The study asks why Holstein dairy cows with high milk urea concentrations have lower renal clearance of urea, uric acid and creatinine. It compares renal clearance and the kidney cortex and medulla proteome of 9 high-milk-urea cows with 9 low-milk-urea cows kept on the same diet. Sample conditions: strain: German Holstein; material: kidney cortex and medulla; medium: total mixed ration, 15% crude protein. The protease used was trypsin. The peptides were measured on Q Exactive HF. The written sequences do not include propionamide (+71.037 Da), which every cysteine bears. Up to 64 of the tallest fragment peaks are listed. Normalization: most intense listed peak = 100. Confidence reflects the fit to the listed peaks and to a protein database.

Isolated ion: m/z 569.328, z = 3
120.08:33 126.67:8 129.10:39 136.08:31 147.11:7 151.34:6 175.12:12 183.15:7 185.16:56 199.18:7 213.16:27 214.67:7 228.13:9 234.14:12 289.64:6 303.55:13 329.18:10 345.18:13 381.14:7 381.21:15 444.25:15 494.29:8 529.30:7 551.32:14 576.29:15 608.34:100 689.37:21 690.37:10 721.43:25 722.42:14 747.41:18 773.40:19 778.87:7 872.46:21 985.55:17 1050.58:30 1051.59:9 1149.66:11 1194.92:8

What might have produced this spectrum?
VLTDKVTDLLGGLFSK
Estimated confidence: 99%

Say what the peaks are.
120.08 = F immonium; 129.10 = y1-H2O; 147.11 = y1; 185.16 = a2; 213.16 = b2; 228.13 = LGG internal; 234.14 = y2; 345.18 = TDK internal; 381.21 = y3; 444.25 = TDKV internal; 494.29 = y4; 551.32 = y5; 608.34 = y6; 721.43 = y7; 747.41 = y14^2+; 872.46 = b8; 985.55 = b9; 1050.58 = y10; 1149.66 = y11

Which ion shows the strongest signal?
Identity of m/z 608.34: y6 - the last 6 residues (GGLFSK), charge 1+.

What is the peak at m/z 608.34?
Ion: y6. m/z: 608.34. Corresponds to the last 6 residues (GGLFSK), charge 1+.

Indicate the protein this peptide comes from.
Mitochondrial import inner membrane translocase subunit TIM44 (TIMM44, E1B844), residues 280 to 295; number of other genes with the same peptide: 1.

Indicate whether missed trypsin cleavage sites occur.
The count is 1, after K5.